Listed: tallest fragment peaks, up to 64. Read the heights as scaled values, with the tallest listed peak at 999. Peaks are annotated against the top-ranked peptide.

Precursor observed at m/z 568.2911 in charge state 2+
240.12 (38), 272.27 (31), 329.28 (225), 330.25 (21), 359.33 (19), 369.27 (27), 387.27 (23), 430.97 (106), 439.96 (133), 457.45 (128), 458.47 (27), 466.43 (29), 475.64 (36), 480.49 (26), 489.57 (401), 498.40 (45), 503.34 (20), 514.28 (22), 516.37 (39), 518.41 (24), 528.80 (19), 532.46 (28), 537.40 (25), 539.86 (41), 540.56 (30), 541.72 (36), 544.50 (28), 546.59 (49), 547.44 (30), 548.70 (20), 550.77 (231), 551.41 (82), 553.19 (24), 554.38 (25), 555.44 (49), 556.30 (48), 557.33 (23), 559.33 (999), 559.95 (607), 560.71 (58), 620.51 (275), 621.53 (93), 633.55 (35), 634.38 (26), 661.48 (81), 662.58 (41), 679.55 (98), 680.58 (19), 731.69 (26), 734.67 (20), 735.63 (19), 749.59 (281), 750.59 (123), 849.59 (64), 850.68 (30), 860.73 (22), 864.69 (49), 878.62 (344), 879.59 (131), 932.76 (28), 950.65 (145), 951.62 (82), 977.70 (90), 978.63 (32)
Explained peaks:
y2+	272.27
y3+	329.28
a4+	359.33
b4-H2O+	369.27
b4+	387.27
y7-H2O++	430.97
y7++	439.96
y4+	457.45
y4+ 13C	458.47
y8++	489.57
b5-H2O+	498.40
b5+	516.37
precursor-H2O++	559.33
y5+	620.51
y5+ 13C	621.53
b6-H2O+	661.48
b6-H2O+ 13C	662.58
b6+	679.55
b6+ 13C	680.58
y6+	749.59
y6+ 13C	750.59
b8+	864.69
y7+	878.62
y7+ 13C	879.59
y8+	977.70
y8+ 13C	978.63
Rank 1: GTVEEYKGPR, confident
Precursor mass error: +0.6 ppm | Matched intensity: 64% | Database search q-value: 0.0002 | Protein's organism: Selaginella moellendorffii | Measured neutral mass: 1134.568 Da | Stretches of unproven order: G1-T2, P9-R10

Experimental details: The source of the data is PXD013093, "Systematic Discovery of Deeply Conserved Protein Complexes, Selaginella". Species sampled: Selaginella moellendorffii. Sample conditions: run type: fraction series; material: green tissue; extract: native protein extract, size exclusion chromatography; fraction: SEC fraction 23. Digest: trypsin. Acquired on Orbitrap Fusion Lumos. Expect fragment mass errors of up to 0.5 m/z.